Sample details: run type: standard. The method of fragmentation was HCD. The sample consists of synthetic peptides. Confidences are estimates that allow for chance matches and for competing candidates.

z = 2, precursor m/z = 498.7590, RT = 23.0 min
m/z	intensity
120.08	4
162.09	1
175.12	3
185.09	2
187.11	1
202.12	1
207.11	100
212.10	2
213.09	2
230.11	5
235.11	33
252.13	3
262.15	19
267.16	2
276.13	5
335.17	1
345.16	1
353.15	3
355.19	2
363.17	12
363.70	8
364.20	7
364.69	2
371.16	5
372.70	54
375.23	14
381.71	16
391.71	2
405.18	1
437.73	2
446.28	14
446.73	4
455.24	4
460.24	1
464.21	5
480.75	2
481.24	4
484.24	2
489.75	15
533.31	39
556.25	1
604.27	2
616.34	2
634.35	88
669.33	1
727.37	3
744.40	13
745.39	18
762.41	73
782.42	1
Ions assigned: 175.12 = y1+, 262.15 = y2+, 375.23 = y3+, 533.31 = y5+, 267.16 = y5++, 634.35 = y6+, 762.41 = y7+, 381.71 = y7++, 455.24 = y8++, 235.11 = b2+, 363.17 = b3+, 464.21 = b4+, 616.34 = y6-H2O+, 744.40 = y7-H2O+, 745.39 = y7-NH3+, 372.70 = y7-H2O++, 446.73 = y8-NH3++, 345.16 = b3-H2O+, 604.27 = b6-H2O+, 207.11 = a2+, 335.17 = a3+, 489.75 = prec-H2O++, 202.12 = int. QT-CO, 212.10 = int. QT-H2O, 230.11 = int. QT, 276.13 = int. FQ, 120.08 = imm F
Putative peptide: SFQTSAISR (confident, 99%)
PTMs: none
Chemical formula: C42H69N13O15
Calculated mass: 995.5036 Da
Precursor error: -0.2 ppm
Precursor neutral mass: 995.503 Da
Residues whose order the peaks leave open: S5-A6